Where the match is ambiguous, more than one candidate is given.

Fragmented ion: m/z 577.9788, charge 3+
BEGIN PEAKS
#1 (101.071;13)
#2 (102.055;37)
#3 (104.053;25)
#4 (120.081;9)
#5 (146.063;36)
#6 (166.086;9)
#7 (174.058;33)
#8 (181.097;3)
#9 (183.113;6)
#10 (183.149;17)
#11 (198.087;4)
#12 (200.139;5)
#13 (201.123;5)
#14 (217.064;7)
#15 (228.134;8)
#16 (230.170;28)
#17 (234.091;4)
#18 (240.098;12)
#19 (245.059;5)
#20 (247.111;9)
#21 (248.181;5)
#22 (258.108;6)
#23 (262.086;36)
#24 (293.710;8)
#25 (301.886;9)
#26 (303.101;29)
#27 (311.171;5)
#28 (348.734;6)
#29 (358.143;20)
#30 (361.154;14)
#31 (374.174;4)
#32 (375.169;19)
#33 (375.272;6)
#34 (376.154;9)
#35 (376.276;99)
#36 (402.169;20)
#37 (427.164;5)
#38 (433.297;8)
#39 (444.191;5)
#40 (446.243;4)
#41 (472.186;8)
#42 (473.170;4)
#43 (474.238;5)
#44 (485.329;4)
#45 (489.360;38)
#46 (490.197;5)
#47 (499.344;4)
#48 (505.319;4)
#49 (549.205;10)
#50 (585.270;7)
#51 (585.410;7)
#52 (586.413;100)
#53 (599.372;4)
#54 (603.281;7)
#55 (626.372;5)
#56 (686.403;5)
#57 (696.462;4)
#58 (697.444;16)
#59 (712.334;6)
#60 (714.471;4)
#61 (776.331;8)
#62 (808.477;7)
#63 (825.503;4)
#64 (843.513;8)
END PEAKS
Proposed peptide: [Acetyl]-MEVM[Oxidation]NLIEQPIK[TMT6plex]
Conf.: near certain
PTMs: acetylation on the N-terminus, oxidation on M4 and a TMT 6/10/11-plex tag on K12
Chemical formula: C73[13C]4H131N16[15N]O23S2
Calculated mass: 1730.9150 Da
Intensity explained: 79%
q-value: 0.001
Protein: Junction plakoglobin (Jup, Q02257)
Residues: 1-12
Taxon: Mus musculus
Observed mass: 1730.915 Da
Residues whose order the peaks leave open: N5-L6
Peak assignments: y1 at 376.276, y2 at 489.360, y3 at 586.413, y3++ at 293.710, y4 at 714.471, y5 at 843.513, b1 at 174.058, b2 at 303.101, b3 at 402.169, b4 at 549.205, b6 at 776.331, y4-H2O at 696.462, y4-NH3 at 697.444, y5-H2O at 825.503, b6-CH4SO at 712.334, a1 at 146.063, a3 at 374.174, internal NL-CO at 200.139, internal NL at 228.134, internal M[Oxidation]N-CO at 234.091, internal EQ-H2O at 240.098, internal VM[Oxidation] at 247.111, internal EQ at 258.108, internal M[Oxidation]N at 262.086, internal EVM[Oxidation]-H2O at 358.143, internal VM[Oxidation]N at 361.154, internal M[Oxidation]NL at 375.169, internal EVM[Oxidation] at 376.154, internal VM[Oxidation]NL at 474.238, internal EVM[Oxidation]N at 490.197, immonium Q at 101.071, immonium E at 102.055, immonium M at 104.053, intact tag at 230.170

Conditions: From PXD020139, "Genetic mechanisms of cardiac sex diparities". This sample is of Mus musculus origin. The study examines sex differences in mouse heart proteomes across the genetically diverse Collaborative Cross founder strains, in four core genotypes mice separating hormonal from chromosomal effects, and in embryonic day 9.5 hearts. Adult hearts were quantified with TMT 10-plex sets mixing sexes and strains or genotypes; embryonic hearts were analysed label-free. Sample details: material: heart; mixed conditions: sexes and strains or genotypes in one TMT set; fraction: 3. Digestion: trypsin. Instrument: Q Exactive HF, HCD.